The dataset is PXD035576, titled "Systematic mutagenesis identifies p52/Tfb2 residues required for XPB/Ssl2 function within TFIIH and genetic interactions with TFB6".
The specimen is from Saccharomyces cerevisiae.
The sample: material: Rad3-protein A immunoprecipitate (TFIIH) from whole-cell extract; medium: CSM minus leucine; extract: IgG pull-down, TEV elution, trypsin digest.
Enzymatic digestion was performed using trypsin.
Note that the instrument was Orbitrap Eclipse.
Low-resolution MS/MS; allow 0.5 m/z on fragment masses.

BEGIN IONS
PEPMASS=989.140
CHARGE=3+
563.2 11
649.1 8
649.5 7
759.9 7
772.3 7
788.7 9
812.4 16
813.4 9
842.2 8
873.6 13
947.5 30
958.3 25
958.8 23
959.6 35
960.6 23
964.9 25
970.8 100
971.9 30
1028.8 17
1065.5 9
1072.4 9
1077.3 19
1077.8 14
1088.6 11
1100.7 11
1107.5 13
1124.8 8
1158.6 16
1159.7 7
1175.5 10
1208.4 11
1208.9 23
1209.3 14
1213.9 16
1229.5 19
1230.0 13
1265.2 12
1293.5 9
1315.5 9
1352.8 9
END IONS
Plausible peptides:
  SGDSALTEGNYFFLMEMLFYVLVYR (60%)
  other (40%)
Neutral mass: 2964.398 Da
Assigned peaks:
y7	959.6
b17^2	947.5
b21^2	1208.9
y7+i	960.6
y6	812.4
b19^2	1077.8
b22^2	1265.2
y6+i	813.4
y8	1072.4
y5	649.1